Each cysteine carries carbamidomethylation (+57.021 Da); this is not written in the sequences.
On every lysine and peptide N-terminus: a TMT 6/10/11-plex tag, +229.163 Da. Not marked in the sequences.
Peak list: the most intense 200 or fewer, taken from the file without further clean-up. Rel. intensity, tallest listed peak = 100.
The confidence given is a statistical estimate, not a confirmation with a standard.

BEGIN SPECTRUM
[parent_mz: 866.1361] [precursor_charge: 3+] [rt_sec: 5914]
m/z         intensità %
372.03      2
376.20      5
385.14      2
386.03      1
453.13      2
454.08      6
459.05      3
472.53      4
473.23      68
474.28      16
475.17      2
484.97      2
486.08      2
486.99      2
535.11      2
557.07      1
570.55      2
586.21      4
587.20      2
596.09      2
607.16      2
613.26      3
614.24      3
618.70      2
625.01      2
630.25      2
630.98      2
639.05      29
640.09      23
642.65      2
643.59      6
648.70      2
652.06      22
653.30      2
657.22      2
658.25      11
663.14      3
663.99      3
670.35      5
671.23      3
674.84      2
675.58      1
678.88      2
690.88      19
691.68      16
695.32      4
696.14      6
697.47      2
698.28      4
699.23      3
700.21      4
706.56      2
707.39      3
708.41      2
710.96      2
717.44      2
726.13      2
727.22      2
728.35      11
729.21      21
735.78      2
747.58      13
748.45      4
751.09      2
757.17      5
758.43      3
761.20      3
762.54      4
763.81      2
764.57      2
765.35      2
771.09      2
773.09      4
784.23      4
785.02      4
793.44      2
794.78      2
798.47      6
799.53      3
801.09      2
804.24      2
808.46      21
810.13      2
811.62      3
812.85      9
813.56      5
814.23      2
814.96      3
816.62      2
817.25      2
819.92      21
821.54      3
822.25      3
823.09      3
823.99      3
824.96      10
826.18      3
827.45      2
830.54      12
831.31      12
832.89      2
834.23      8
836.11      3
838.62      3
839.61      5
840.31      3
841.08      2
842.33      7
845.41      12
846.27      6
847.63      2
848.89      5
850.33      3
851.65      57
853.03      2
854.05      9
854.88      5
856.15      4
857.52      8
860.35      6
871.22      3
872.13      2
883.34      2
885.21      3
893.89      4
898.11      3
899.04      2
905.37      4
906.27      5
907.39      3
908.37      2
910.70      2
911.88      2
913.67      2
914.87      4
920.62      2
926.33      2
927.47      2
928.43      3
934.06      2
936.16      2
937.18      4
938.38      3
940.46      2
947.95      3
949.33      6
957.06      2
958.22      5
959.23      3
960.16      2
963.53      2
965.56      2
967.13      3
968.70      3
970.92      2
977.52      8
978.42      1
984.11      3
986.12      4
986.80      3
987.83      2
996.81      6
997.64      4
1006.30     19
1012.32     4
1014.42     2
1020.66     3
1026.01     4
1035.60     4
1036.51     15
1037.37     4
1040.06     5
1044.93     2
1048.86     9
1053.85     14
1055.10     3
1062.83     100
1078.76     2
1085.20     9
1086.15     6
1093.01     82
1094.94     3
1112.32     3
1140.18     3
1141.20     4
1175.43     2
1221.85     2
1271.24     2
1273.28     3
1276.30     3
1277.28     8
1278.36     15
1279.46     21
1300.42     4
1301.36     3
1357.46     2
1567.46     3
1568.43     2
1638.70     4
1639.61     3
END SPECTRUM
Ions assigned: 376.20 (y1 +K), 473.23 (y2 +P), 729.21 (y14²⁺), 728.35 (b13²⁺), 819.92 (b15²⁺ +LA), 1006.30 (b21²⁺), 1062.83 (b22²⁺ +L), 474.28 (y2 isotope)
Suggested sequence: LQGAADLNGACGPLASGGGGGLPK
Match confidence: 99%
Modifications: only the fixed ones
Molecular formula: C105[13C]8H188N30[15N]2O35S
Error: +0.8 ppm
Share of listed intensity explained: 21%
Neutral mass: 2595.386 Da
Stretches of unproven order: L1-A10, C11-P13, L14-A15, S16-G21

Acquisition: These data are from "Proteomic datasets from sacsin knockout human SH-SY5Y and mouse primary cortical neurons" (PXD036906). Derived from Mus musculus. The proteins underwent trypsin digestion. Acquired with CID fragmentation. Fragment m/z values are accurate only to about 0.5.